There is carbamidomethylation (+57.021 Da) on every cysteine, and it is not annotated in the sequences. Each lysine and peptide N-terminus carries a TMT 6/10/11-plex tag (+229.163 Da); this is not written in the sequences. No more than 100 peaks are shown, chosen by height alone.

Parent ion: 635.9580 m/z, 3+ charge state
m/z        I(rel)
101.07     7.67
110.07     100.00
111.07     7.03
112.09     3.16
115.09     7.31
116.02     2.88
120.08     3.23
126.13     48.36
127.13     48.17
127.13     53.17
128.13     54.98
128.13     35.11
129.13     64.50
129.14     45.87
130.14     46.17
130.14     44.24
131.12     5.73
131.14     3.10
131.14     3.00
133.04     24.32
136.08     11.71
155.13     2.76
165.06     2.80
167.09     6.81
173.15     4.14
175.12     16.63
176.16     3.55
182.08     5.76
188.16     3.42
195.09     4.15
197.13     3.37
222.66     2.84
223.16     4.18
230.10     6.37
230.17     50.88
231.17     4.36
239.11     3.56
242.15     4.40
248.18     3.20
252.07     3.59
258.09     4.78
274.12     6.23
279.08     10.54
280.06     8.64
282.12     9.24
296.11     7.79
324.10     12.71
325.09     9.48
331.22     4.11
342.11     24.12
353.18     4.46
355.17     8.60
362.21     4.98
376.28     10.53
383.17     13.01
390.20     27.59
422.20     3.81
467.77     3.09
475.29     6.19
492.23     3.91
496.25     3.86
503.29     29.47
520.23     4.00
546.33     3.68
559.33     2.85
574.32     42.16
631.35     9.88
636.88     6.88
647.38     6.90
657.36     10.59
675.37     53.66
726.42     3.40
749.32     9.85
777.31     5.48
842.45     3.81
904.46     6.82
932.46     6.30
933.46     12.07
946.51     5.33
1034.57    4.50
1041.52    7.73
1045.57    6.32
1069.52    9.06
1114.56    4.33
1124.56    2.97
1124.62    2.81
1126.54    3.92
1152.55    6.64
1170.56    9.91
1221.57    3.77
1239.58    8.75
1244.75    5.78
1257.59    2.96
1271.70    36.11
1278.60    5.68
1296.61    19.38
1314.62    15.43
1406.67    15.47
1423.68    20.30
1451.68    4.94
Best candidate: CLATPCHTSGHICY 99%
Modified residues: only the fixed ones
Precursor error: -0.7 ppm
Matched intensity: 77%
Cleavages seen: 12 of 13
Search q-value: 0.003
Protein's organism: Homo sapiens
Measured neutral mass: 1904.852 Da
Order not shown by the fragments: P5-C6
Annotation: 110.07 immonium H | 111.07 immonium H 13C | 126.13 tag reporter | 127.13 tag reporter | 127.13 tag reporter | 128.13 tag reporter | 128.13 tag reporter | 129.13 tag reporter | 129.14 tag reporter | 130.14 tag reporter | 130.14 tag reporter | 131.14 tag reporter | 131.14 tag reporter | 133.04 immonium C(cam) | 136.08 immonium Y | 167.09 int. GH-CO | 182.08 y1 | 195.09 int. GH | 230.10 int. PC-CO | 230.17 tag ion | 231.17 tag ion 13C | 239.11 int. HT | 258.09 int. PC | 274.12 int. IC | 282.12 int. SGH | 324.10 y2-H2O | 342.11 y2 | 362.21 a1 | 383.17 int. HTSG | 390.20 b1 | 475.29 a2 | 503.29 b2 | 546.33 a3 | 574.32 b3 | 647.38 a4 | 657.36 b4-H2O | 675.37 b4 | 904.46 a6 | 932.46 b6 | 1041.52 a7 | 1069.52 b7 | 1152.55 b8-H2O | 1170.56 b8 | 1239.58 b9-H2O | 1257.59 b9 | 1296.61 b10-H2O | 1314.62 b10 | 1423.68 a11 | 1451.68 b11

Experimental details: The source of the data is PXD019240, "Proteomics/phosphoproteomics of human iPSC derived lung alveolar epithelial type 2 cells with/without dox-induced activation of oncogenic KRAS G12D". Biological source: Homo sapiens. Conditions of this sample: strain: iPSC line with NKX2-1 GFP and SFTPC tdTomato reporters; material: iPSC-derived alveolar epithelial type 2 cells; genotype: doxycycline-inducible KRAS G12D in AAVS1; extract: whole proteome; tmt mix: doxycycline vs vehicle. The digesting enzyme was trypsin. Measurements were performed with Q Exactive HF-X as the instrument. Processing: isotope clusters collapsed and converted to charge 1; other peaks left as measured.